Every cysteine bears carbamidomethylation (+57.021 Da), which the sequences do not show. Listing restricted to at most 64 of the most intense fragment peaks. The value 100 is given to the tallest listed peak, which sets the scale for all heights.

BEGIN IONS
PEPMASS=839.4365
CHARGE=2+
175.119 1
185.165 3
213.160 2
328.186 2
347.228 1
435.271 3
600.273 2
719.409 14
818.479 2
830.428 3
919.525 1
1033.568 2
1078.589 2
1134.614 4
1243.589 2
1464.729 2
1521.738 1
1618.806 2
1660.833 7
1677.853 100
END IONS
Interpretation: RPSSGDLLASSGDFLR, probability 0.90
PTMs: none; Chemical formula: C71H116N22O25; Theoretical neutral mass: 1676.8482 Da; Precursor error: +6.1 ppm; Backbone bonds with an ion: 3 of 15
Peaks accounted for:
mz,ion
1677.853,p
830.428,p-H2O++
435.271,y3
600.273,b6
1078.589,y10
1243.589,b13
175.119,y1

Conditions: Organism of origin: Arabidopsis thaliana. Sample details: strain: Col-0; material: root; treatment: biotin 150 µM, 1 h; extract: streptavidin pull-down of biotinylated proteins. Proteolysis was carried out with trypsin. Data were collected on Q Exactive HF. Peaks come from MaxQuant's processed lists, in which most multiply charged fragments are given as 1+.